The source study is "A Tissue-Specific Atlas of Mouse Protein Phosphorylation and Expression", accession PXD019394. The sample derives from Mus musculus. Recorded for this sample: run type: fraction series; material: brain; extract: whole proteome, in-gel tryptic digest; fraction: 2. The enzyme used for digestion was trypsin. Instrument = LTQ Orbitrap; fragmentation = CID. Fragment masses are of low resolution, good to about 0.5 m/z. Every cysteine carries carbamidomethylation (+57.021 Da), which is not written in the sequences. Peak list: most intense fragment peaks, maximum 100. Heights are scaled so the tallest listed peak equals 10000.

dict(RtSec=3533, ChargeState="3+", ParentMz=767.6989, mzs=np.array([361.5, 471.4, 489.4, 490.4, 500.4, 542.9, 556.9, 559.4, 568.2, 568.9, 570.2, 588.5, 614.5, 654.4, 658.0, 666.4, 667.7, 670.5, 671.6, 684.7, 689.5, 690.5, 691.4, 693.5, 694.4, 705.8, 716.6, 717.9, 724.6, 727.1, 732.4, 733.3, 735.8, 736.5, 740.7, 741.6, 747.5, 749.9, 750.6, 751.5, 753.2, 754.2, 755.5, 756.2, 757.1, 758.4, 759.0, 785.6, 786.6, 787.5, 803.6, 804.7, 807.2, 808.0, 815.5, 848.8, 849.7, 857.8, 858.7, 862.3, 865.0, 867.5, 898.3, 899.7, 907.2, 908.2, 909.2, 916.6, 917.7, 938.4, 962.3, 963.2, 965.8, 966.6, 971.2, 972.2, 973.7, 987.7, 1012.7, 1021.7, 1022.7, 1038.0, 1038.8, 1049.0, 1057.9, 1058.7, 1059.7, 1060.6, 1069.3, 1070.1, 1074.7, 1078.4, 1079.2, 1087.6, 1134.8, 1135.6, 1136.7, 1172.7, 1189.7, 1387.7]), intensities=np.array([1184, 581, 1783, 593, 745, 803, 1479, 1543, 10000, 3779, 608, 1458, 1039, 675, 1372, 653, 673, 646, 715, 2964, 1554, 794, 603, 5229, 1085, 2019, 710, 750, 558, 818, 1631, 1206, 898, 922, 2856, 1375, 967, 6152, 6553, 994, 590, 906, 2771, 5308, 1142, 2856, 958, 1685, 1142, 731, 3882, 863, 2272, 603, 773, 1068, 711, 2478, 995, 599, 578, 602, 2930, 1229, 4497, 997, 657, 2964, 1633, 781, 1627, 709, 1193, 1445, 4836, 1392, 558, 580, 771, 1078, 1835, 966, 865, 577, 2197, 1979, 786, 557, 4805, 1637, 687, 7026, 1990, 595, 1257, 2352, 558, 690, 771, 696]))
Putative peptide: AHEACGPM[Oxidation]EIDSALNTVQTLK (0.99)
Mods: oxidation on M8 | Calculated monoisotopic mass: 2300.0777 Da | Error: -1.2 ppm | Intensity explained: 39% | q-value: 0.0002 | Taxon: Mus musculus | Precursor neutral mass: 2300.075 Da
Fragment ions:
m/z 361.5: y(3)
m/z 489.4: y(4)
m/z 588.5: y(5)
m/z 689.5: y(6)
m/z 803.6: y(7)
m/z 916.6: y(8)
m/z 987.7: y(9)
m/z 1074.7: y(10)
m/z 1189.7: y(11)
m/z 716.6: y(13)++
m/z 500.4: b(9)++
m/z 556.9: b(10)++
m/z 614.5: b(11)++
m/z 658.0: b(12)++
m/z 693.5: b(13)++
m/z 749.9: b(14)++
m/z 807.2: b(15)++
m/z 857.8: b(16)++
m/z 907.2: b(17)++
m/z 971.2: b(18)++
m/z 1021.7: b(19)++
m/z 1078.4: b(20)++
m/z 471.4: y(4)-H2O
m/z 671.6: y(6)-H2O
m/z 785.6: y(7)-H2O
m/z 1069.3: b(20)-H2O++
m/z 490.4: y(4) iso1
m/z 690.5: y(6) iso1
m/z 804.7: y(7) iso1
m/z 917.7: y(8) iso1